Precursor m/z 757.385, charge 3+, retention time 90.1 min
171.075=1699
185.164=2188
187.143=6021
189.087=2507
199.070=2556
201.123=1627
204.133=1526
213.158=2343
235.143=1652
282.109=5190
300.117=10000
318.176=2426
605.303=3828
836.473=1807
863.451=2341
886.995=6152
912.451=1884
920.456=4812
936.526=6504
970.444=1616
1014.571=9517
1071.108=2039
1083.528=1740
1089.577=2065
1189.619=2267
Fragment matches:
204.13 → y2 +GK
318.18 → y3 +N
605.30 → y6 +GMV
1189.62 → y11
920.46 → y17²⁺
199.07 → b2-H2O
300.12 → b3-H2O
189.09 → a2
Possible sequences:
1. DTTIDGLDIHKDDILGMVNGK - 90%
Chemical formula: C96H160N26O35S
Theoretical neutral mass: 2269.1260 Da
Explained intensity: 35%
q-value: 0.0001
Source protein: DAK2 domain-containing protein (IGS65_006665, A0AAX1K0X4)
Position in protein: 462-482
Order taken from the database: D1-I4, D5-H10, K11-L15, G16-V18, G20-K21

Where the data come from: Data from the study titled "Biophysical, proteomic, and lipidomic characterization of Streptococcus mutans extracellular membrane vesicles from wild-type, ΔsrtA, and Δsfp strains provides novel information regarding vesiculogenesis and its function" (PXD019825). Organism of origin: Streptococcus mutans serotype C. Sample details: material: cytoplasmic membrane; medium: Terleckyj defined medium; genotype: srtA deletion. Proteolysis: trypsin. Source instrument: Q Exactive HF.